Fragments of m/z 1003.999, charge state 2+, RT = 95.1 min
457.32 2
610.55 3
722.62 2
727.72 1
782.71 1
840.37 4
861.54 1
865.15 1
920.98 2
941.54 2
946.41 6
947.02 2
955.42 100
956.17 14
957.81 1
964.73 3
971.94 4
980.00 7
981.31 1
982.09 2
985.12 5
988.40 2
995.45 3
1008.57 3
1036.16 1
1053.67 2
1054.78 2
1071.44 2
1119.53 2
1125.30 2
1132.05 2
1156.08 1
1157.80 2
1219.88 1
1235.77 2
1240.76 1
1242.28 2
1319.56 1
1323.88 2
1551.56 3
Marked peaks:
955.42 → prec-98^2+
Top candidate: [TMT6plex]-VQPHGS[Phospho]LEQC[Carbamidomethyl]WK[TMT6plex]
ID confidence: good, 90%
Mods: a TMT 6/10/11-plex tag on the N-terminus, phosphorylation on S6, carbamidomethylation on C10 and a TMT 6/10/11-plex tag on K12
Calculated monoisotopic mass: 2005.9851 Da
Matched intensity: 49%
Bonds covered: 0 of 11
Taxon: Mus musculus
Neutral mass: 2005.983 Da
Order not fixed by the main ion series: V1-K12

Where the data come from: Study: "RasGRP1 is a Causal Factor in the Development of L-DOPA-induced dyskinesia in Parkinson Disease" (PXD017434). This sample is of Mus musculus origin. Digestion of the proteins employed trypsin. Spectra from Orbitrap Fusion, fragmentation method CID. Low-resolution MS/MS; allow 0.5 m/z on fragment masses.